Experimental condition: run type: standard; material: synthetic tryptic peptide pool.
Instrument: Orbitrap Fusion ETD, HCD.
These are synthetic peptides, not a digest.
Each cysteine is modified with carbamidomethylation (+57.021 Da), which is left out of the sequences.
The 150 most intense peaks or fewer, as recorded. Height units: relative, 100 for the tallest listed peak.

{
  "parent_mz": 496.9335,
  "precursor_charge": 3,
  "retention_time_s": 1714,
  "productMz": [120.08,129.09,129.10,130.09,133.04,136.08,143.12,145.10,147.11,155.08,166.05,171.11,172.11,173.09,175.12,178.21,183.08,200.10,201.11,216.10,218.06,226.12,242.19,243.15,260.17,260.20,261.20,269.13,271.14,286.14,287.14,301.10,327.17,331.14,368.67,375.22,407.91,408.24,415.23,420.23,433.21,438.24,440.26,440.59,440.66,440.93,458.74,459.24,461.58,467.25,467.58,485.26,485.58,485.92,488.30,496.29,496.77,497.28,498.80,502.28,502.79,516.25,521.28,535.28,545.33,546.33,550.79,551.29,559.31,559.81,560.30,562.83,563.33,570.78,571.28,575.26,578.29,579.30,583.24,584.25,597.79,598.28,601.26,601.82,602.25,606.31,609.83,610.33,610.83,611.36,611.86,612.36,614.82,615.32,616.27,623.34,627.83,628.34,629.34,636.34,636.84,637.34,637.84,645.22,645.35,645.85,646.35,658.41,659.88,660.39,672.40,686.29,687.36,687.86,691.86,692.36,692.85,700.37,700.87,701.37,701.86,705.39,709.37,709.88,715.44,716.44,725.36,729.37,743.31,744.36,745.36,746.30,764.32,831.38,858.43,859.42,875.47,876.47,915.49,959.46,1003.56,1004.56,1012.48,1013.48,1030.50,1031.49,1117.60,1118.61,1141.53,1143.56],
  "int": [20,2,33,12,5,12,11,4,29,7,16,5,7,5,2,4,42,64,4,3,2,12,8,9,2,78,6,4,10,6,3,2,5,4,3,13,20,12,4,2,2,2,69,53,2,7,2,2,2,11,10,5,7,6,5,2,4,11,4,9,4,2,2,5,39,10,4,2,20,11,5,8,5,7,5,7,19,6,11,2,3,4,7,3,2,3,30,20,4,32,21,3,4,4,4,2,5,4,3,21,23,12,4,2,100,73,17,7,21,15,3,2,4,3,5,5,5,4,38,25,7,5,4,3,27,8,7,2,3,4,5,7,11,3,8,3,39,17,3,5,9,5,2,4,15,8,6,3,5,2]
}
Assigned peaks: y1 +K (147.11), y2 +L (260.20), y3 +D (375.22), y5 +GL (545.33), y6 +L (658.41), y7 +G (715.44), y8 +C (875.47), y8^2+ (438.24), y9 +K (1003.56), y9^2+ (502.28), y10 +N (1117.60), y10^2+ (559.31), y11^2+ +T (609.83), y12^2+ +A (645.35), y13^2+ +Q (709.37), b2 +AQ (200.10), b3 +A (271.14), b8 (831.38), y1-H2O (129.10), y1-NH3 (130.09), y2-H2O (242.19), y10-NH3^2+ (550.79), y12-H2O^2+ (636.34), y12-NH3^2+ (636.84), y13-H2O^2+ (700.37), y13-NH3^2+ (700.87), b2-NH3 (183.08), a2 (172.11), a3 (243.15), internal GL-CO (143.12), internal AT-CO (145.10), internal AT-H2O (155.08), internal GL (171.11), internal AT (173.09), internal TN (216.10), internal CG (218.06), internal ATN-H2O (269.13), internal GLD (286.14), internal ATN (287.14), internal CGL (331.14), internal ATNK (415.23), internal KCGL (459.24), imm(C(cam)) (133.04), b2 iso1 (201.11), y2 iso1 (261.20), y9^2+ iso1 (502.79), y5 iso1 (546.33), y10-NH3^2+ iso1 (551.29), y10^2+ iso1 (559.81), y11^2+ iso1 (610.33), y11^2+ iso2 (610.83), y12-NH3^2+ iso1 (637.34), y12-NH3^2+ iso2 (637.84), y12^2+ iso1 (645.85), y12^2+ iso2 (646.35), y13-NH3^2+ iso1 (701.37), y13-NH3^2+ iso2 (701.86), y13^2+ iso1 (709.88), y7 iso1 (716.44), y8 iso1 (876.47), y9 iso1 (1004.56), y10 iso1 (1118.61)
Proposed peptide: AQATNKCGLGLDLK [very strong, 99%]
Modifications: only the fixed ones | Molecular formula: C62H109N19O21S | Explained intensity: 60% | Order not shown by the fragments: G10-L11